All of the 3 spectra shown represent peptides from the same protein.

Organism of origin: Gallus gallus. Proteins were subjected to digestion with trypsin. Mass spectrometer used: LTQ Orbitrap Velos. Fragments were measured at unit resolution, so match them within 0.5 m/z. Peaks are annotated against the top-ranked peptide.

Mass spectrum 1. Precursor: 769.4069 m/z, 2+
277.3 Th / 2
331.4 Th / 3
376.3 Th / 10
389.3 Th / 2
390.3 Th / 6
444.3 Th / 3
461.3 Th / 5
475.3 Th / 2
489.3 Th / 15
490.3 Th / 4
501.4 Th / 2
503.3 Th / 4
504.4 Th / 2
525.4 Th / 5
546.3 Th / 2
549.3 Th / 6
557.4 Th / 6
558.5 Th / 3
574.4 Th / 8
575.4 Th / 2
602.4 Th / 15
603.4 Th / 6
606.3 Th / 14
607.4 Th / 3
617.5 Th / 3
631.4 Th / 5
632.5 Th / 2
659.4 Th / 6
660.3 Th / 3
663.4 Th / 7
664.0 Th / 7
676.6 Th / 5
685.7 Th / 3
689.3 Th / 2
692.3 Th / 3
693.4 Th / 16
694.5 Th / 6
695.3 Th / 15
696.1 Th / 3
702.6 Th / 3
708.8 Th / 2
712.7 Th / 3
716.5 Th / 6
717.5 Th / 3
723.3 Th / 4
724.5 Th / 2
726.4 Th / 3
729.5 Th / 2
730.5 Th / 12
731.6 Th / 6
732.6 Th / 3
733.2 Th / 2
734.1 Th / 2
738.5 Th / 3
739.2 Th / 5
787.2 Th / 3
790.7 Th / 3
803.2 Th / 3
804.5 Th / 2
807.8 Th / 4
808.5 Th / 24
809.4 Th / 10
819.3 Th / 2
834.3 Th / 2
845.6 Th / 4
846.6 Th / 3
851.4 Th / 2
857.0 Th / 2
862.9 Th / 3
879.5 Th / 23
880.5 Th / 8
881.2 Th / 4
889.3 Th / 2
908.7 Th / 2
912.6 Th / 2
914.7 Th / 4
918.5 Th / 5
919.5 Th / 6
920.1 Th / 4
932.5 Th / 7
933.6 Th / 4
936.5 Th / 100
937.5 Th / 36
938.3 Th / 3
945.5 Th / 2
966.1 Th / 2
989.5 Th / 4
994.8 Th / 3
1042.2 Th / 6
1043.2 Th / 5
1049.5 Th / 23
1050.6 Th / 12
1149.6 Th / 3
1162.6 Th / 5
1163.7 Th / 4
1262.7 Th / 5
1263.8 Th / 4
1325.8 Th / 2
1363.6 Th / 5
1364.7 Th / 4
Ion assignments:
* 389.3 = y3
* 549.3 = y4
* 606.3 = y5
* 693.4 = y6
* 808.5 = y7
* 879.5 = y8
* 936.5 = y9
* 1049.5 = y10
* 1162.6 = y11
* 1325.8 = y12
* 376.3 = b3
* 489.3 = b4
* 602.4 = b5
* 659.4 = b6
* 730.5 = b7
* 845.6 = b8
* 932.5 = b9
* 989.5 = b10
* 1149.6 = b11
* 1262.7 = b12
* 1363.6 = b13
* 918.5 = y9-18
* 919.5 = y9-17
* 461.3 = a4
* 574.4 = a5
* 631.4 = a6
* 490.3 = b4 13C
* 603.4 = b5 13C
* 607.4 = y5 13C
* 660.3 = b6 13C
* 694.5 = y6 13C
* 731.6 = b7 13C
* 809.4 = y7 13C
* 846.6 = b8 13C
* 880.5 = y8 13C
* 933.6 = b9 13C
* 937.5 = y9 13C
* 1050.6 = y10 13C
* 1163.7 = y11 13C
* 1263.8 = b12 13C
* 1364.7 = b13 13C
Leading candidate: VLYLLGADSGC[Carbamidomethyl]ITR 0.99

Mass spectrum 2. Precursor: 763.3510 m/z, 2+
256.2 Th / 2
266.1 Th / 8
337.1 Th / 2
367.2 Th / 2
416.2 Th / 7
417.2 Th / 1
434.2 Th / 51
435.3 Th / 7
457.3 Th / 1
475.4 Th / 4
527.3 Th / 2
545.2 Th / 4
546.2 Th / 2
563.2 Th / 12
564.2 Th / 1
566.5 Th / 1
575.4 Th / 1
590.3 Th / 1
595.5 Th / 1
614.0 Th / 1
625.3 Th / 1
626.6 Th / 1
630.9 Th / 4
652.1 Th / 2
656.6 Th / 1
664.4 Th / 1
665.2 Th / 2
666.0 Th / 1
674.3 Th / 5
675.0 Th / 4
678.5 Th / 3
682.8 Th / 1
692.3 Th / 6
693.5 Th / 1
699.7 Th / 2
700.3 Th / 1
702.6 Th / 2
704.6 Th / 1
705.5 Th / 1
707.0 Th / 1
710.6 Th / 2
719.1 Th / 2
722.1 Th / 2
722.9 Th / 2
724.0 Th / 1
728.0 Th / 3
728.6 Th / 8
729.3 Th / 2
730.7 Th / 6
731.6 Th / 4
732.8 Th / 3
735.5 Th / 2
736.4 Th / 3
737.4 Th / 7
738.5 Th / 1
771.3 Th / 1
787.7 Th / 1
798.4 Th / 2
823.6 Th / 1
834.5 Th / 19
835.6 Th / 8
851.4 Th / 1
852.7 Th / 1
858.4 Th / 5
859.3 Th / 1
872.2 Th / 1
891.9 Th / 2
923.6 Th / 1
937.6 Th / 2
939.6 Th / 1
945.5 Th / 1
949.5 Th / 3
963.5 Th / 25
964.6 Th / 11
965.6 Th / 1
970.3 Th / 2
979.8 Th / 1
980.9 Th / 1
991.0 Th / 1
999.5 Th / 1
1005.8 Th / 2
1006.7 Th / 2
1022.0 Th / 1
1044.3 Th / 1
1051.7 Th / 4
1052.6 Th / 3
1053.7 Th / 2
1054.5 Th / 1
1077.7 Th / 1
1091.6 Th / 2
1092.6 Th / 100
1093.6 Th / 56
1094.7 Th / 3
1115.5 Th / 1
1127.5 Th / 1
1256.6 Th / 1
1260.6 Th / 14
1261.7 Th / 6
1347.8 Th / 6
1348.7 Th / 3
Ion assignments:
* 266.1 = y2
* 434.2 = y4
* 563.2 = y5
* 692.3 = y6
* 678.5 = y13(2+)
* 728.0 = y14(2+)
* 834.5 = b9
* 963.5 = b10
* 1092.6 = b11
* 1260.6 = b13
* 1347.8 = b14
* 416.2 = y4-18
* 545.2 = y5-18
* 674.3 = y6-18
* 417.2 = y4-18 13C
* 435.3 = y4 13C
* 564.2 = y5 13C
* 835.6 = b9 13C
* 964.6 = b10 13C
* 1093.6 = b11 13C
* 1261.7 = b13 13C
* 1348.7 = b14 13C
Leading candidate: AVVEGAHAVEEPASC[Carbamidomethyl] 0.99

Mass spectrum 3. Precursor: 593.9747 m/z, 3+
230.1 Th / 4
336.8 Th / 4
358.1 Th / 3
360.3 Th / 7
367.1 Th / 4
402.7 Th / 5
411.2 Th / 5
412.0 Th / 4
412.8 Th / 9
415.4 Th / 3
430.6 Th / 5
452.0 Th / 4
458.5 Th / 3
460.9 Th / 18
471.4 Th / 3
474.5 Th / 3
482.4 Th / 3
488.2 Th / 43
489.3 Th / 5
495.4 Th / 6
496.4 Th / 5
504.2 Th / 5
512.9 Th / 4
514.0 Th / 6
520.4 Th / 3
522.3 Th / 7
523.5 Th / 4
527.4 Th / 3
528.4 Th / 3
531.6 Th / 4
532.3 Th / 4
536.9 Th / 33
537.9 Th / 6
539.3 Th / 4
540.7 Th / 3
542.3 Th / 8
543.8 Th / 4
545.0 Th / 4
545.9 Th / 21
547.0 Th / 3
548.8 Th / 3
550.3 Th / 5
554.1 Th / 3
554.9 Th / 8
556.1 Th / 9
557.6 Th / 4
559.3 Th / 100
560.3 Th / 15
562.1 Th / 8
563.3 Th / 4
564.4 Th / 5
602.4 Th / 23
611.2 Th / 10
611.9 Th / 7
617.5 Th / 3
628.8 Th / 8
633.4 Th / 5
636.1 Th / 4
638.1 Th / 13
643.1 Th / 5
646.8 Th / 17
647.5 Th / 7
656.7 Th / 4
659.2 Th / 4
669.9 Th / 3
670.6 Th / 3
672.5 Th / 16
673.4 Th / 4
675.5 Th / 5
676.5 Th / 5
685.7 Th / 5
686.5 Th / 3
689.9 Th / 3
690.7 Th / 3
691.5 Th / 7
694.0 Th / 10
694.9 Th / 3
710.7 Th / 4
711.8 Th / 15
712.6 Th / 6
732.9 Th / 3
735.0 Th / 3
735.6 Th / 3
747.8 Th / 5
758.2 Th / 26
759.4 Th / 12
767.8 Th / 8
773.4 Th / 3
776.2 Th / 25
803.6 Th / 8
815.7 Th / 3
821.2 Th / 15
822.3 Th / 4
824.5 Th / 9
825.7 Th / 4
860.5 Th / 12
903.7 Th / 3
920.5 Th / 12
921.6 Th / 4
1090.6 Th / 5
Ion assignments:
* 488.2 = y4
* 559.3 = y5
* 672.5 = y6
* 773.4 = y7
* 860.5 = y8
* 711.8 = y14(2+)
* 776.2 = y16(2+)
* 556.1 = y17(3+)
* 230.1 = b2
* 358.1 = b4
* 920.5 = b10
* 460.9 = b10(2+)
* 646.8 = b14(2+)
* 824.5 = y17-18(2+)
* 545.9 = b12-18(2+)
* 602.4 = b13-18(2+)
* 489.3 = y4 13C
* 560.3 = y5 13C
* 673.4 = y6 13C
* 921.6 = b10 13C
Leading candidate: NDGAAIHAAVSTIAQNAR 0.99

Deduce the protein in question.
NADH-ubiquinone oxidoreductase 75 kDa subunit, mitochondrial (NDUFS1, A0A8V1AA37).

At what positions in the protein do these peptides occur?
NDGAAIHAAVSTIAQNAR (542-559), VLYLLGADSGCITR (602-615), AVVEGAHAVEEPASC (771-785).

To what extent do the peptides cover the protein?
47 of 785 residues; coverage 6%.